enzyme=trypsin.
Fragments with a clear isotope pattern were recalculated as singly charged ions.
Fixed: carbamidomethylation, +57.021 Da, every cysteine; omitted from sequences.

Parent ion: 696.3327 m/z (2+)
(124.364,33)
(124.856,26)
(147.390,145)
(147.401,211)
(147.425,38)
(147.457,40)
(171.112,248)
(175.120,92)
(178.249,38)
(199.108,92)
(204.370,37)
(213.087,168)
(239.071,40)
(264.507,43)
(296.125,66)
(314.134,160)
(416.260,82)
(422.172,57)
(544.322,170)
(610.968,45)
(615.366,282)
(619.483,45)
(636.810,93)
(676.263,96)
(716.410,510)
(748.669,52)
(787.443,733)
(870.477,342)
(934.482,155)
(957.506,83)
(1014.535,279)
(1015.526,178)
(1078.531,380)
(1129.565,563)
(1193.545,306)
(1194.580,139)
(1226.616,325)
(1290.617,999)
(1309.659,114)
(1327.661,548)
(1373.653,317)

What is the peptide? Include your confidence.
#1 TPDGSM(+15.99)ATAQQLR [0.99]

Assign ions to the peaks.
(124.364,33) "none"
(124.856,26) "none"
(147.390,145) "none"
(147.401,211) "none"
(147.425,38) "none"
(147.457,40) "none"
(171.112,248) "a2"
(175.120,92) "y1"
(178.249,38) "none"
(199.108,92) "b2"
(204.370,37) "none"
(213.087,168) "internal-PD"
(239.071,40) "none"
(264.507,43) "none"
(296.125,66) "b3-H2O"
(314.134,160) "b3"
(416.260,82) "y3"
(422.172,57) "none"
(544.322,170) "y4"
(610.968,45) "none"
(615.366,282) "y5"
(619.483,45) "none"
(636.810,93) "y12-H2O^2"
(676.263,96) "b7"
(716.410,510) "y6"
(748.669,52) "none"
(787.443,733) "y7"
(870.477,342) "y8-CH4SO"
(934.482,155) "y8"
(957.506,83) "none"
(1014.535,279) "y10-CH4SO"
(1015.526,178) "none"
(1078.531,380) "y10"
(1129.565,563) "y11-CH4SO"
(1193.545,306) "y11"
(1194.580,139) "none"
(1226.616,325) "y12-CH4SO"
(1290.617,999) "y12"
(1309.659,114) "none"
(1327.661,548) "none"
(1373.653,317) "none"

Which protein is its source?
Arginine/serine-rich coiled-coil protein 2 isoform X1 (LOC118274710, A0A9R0DCP6, Spodoptera frugiperda), residues 282 to 294; it is shared, with other genes numbering 1.

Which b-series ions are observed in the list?
b2, b3 and b7.